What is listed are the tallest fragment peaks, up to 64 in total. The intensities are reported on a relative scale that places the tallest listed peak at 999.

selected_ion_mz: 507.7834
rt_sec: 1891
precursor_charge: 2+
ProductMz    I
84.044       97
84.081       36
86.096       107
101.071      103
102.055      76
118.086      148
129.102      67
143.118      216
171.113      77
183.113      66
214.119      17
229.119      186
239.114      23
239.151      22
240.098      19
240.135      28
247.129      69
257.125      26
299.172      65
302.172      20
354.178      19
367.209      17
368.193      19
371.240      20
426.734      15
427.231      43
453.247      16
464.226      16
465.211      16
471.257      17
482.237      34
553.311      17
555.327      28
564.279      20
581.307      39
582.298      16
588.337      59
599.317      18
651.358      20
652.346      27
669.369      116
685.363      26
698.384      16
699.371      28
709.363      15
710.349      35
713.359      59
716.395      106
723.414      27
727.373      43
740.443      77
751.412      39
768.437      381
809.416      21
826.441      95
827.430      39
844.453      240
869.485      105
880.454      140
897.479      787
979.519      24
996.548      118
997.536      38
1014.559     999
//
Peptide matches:
1. GLQQKNVEV	99%
Theoretical neutral mass: 1013.5506 Da
Intensity explained: 83%
Bond coverage: 7 of 8
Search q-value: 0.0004
Precursor neutral mass: 1013.552 Da
Matched peaks: 1014.559 p, 897.479 b8, 768.437 b7, 844.453 y7, 143.118 a2, 229.119 y2-H2O, 118.086 y1, 880.454 b8-NH3, 669.369 b6, 86.096 immonium L/I, 716.395 y6, 869.485 a8, 101.071 immonium Q, 84.044 immonium E-H2O, 826.441 y7-H2O, 740.443 a7, 171.113 b2, 102.055 immonium E, 247.129 y2, 299.172 b3, 588.337 y5, 427.231 b4, 827.430 y7-NH3, 751.412 b7-NH3, 84.081 immonium K-NH3, 555.327 b5, 699.371 y6-NH3, 652.346 b6-NH3, 257.125 internal QQ, 651.358 b6-H2O, 471.257 internal KNVE, 214.119 internal NV, 698.384 y6-H2O

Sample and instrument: The biological source of the sample is Homo sapiens. Experimental condition: run type: fraction series; strain: SK-N-MC expressing HLA-A*02:01; material: cells; health: Ewing sarcoma; treatment: untreated; extract: HLA class I peptides (bb7.2 immunoprecipitation); fraction: 2. No digest: the peptides were measured without adding a protease. The instrument was Orbitrap Fusion.